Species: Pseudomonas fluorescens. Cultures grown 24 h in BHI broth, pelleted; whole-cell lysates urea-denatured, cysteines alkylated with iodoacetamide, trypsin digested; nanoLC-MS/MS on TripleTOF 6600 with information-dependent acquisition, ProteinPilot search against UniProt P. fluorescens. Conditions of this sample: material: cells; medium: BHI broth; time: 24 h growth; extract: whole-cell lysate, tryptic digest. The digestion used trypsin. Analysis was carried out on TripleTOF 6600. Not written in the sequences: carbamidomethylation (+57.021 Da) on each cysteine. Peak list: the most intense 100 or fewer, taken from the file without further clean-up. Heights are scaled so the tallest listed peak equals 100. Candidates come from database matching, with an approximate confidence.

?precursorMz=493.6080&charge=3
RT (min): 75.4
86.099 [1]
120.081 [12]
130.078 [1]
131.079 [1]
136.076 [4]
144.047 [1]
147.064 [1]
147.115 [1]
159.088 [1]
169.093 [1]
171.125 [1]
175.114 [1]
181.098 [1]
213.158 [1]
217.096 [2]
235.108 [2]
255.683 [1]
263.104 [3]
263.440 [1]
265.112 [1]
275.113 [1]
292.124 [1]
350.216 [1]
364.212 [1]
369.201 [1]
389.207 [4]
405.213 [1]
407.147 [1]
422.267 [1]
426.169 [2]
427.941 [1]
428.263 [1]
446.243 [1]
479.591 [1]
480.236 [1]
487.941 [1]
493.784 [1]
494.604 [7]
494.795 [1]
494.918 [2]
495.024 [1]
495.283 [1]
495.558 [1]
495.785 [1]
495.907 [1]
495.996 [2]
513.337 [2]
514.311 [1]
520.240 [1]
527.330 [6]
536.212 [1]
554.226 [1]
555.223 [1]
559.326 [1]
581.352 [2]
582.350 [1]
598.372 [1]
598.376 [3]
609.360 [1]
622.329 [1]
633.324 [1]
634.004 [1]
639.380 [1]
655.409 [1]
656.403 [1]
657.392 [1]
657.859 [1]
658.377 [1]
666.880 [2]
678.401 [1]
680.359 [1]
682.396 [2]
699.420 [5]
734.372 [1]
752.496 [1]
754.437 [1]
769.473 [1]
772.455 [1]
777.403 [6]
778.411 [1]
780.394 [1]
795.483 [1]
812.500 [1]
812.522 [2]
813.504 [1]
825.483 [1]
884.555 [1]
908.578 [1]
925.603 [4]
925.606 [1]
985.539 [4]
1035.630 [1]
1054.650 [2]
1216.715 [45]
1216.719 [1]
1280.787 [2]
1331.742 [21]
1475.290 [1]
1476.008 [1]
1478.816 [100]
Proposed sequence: FDYQLLTPGLRR 0.70; else FDYQILTPGLRR 0.30
These differ only by I and L, which have the same mass.
Neutral mass: 1477.802 Da
Matched peaks (first sequence): 86.10 L/I immonium; 120.08 F immonium; 136.08 Y immonium; 235.11 a2; 263.10 b2; 350.22 y6^2+; 405.21 internal YQL; 426.17 b3; 487.94 p-17^3+; 520.24 internal DYQL; 527.33 y9^2+; 536.21 b4-18; 554.23 b4; 581.35 y5-17; 582.35 y5-17 isotope; 598.38 y5; 657.86 y11-17^2+; 682.40 y6-17; 699.42 y6; 780.39 b6; 795.48 y7-17; 812.52 y7; 908.58 y8-17; 925.60 y8; 1035.63 y9-18; 1216.72 y10; 1331.74 y11; 1478.82 p